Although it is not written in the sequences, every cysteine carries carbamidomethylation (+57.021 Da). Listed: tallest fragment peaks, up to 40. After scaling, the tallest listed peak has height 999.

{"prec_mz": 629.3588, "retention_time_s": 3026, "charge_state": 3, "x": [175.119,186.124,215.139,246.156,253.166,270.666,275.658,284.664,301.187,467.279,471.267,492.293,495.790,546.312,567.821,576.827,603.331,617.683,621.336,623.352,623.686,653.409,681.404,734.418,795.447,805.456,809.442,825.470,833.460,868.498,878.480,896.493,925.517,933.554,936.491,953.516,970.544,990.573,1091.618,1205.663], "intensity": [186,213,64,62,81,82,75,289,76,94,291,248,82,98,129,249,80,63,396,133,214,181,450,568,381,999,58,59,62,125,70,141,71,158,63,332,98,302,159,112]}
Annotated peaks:
y1 +R: 175.119
y2 +A: 246.156
y4 +FV: 492.293
y5 +E: 621.336
y6 +L: 734.418
y7 +A: 805.456
y8 +K: 933.554
y8^2: 467.279
y9 +G: 990.573
y9^2: 495.790
y10 +T: 1091.618
y10^2: 546.312
y11 +N: 1205.663
y11^2: 603.331
b5: 471.267
b6^2 +P: 284.664
b7 +L: 681.404
b8 +N: 795.447
b9 +T: 896.493
b10 +G: 953.516
b12^2 +KA: 576.827
b2-NH3: 253.166
b6-H2O^2: 275.658
b9-H2O: 878.480
b10-NH3: 936.491
b12-H2O^2: 567.821
a7: 653.409
a9: 868.498
a10: 925.517
precursor-H2O^3: 623.352
precursor-NH3^3: 623.686
internal-GK: 186.124
Best match: LRGGSPLNTGKALEFVAR (prob. 0.99)
PTMs: none
Calculated mass: 1885.0534 Da
Intensity explained: 93%
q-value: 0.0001
Organism: Homo sapiens
Observed mass: 1885.055 Da
Order taken from the database: L1-S5, F15-V16

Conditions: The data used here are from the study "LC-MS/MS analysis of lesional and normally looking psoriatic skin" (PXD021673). The sample is from Homo sapiens. Sample conditions: material: healthy skin; clinical group: healthy volunteer. Peptides were produced with trypsin as the protease. Tandem mass spectra were obtained on Q Exactive by means of HCD fragmentation.